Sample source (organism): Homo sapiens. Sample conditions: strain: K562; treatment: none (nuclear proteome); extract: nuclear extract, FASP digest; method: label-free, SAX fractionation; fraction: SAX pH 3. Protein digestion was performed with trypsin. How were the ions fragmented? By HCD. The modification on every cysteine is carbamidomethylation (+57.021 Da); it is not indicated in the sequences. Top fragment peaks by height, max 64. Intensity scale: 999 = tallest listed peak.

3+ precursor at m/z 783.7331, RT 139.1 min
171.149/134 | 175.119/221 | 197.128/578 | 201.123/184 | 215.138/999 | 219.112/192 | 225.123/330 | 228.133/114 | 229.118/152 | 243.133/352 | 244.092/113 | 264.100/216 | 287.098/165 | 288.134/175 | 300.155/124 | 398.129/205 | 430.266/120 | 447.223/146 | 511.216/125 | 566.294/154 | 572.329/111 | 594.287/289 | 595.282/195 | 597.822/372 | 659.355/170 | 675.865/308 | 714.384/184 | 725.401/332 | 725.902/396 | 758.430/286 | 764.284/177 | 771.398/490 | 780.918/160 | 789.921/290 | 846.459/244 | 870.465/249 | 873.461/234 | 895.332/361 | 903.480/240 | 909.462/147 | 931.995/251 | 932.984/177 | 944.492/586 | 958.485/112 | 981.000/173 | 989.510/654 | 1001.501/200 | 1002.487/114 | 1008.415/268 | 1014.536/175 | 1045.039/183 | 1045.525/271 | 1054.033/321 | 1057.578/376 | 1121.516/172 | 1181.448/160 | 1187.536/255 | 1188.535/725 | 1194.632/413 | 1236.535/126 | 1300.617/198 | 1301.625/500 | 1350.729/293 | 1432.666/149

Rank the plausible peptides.
ELEN[+0.9840]GNLEVGVHIADVSHFIR (99%)

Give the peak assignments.
175.119 = y(1)+; 572.329 = y(4)+; 659.355 = y(5)+; 758.430 = y(6)+; 873.461 = y(7)+; 944.492 = y(8)+; 1057.578 = y(9)+; 1194.632 = y(10)+; 597.822 = y(10)++; 1350.729 = y(12)+; 675.865 = y(12)++; 725.401 = y(13)++; 789.921 = y(14)++; 846.459 = y(15)++; 903.480 = y(16)++; 931.995 = y(17)++; 989.510 = y(18)++; 1054.033 = y(19)++; 243.133 = b(2)+; 780.918 = y(14)-H2O++; 981.000 = y(18)-NH3++; 1045.525 = y(19)-NH3++; 225.123 = b(2)-H2O+; 215.138 = a(2)+; 201.123 = EV-CO internal; 228.133 = NL internal; 229.118 = EV internal; 287.098 = N[+0.9840]GN internal; 300.155 = IAD internal; 725.902 = y(13)++ isotope